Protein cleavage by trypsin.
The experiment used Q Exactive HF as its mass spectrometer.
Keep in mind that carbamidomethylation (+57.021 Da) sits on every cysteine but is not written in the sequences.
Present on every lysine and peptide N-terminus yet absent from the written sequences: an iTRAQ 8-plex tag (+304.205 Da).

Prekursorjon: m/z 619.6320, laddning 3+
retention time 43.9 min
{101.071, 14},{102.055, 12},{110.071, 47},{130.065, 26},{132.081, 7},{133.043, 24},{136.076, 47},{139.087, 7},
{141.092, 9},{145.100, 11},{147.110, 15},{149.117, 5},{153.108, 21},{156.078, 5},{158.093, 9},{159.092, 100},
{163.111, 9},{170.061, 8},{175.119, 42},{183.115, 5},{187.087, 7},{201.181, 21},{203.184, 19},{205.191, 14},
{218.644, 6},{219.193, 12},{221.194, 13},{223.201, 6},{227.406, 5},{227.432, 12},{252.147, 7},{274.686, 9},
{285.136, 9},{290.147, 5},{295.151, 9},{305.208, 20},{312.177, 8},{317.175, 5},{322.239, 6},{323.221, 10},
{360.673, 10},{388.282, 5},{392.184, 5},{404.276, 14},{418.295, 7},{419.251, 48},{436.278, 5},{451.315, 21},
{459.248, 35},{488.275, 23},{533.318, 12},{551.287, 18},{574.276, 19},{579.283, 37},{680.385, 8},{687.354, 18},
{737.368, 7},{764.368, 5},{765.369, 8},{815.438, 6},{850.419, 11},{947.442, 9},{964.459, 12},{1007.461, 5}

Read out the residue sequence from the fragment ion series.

A precursor at m/z 619.6320 with charge 3+ means a neutral mass of 1855.874 Da.

y ladder as read from the C-terminus, with water plus a proton (19.018) as the base:
y1 175.119: +156.101 = R
y2 312.177: +137.058 = H
y3 459.248: +147.071 = F
y4 574.276: +115.028 = D
y5 687.354: +113.078 = L/I
y6 850.419: +163.065 = Y
y7 964.459: +114.040 = N
Last y ion to MH+: 892.42 = an unassigned stretch

b ladder, starting at 1.007 for a proton, read from the N-terminus:
b1 419.251: +418.244 = N with the terminal +304.21
b2 579.283: +160.032 = C(+57.02)
b3 765.369: +186.086 = W
b5 1007.461: +242.092 = a gap that could be N + Q

The complement of y 964.459 lies 128.06 from b 765.369: Q

NCWQNYLDFHR is the matched peptide, and its calculated mass is 1855.873 Da. The mass differences alone cannot distinguish L from I.

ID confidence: secure
Labelled peaks: 101.071 (Q immonium); 110.071 (H immonium); 133.043 (C(cam) immonium); 136.076 (Y immonium); 158.093 (y1-NH3); 159.092 (W immonium); 175.119 (y1); 285.136 (internal-FH); 295.151 (y2-NH3); 312.177 (y2); 419.251 (b1); 459.248 (y3); 551.287 (a2); 574.276 (y4); 579.283 (b2); 687.354 (y5); 737.368 (a3); 765.369 (b3); 850.419 (y6); 947.442 (y7-NH3); 964.459 (y7); 1007.461 (b5)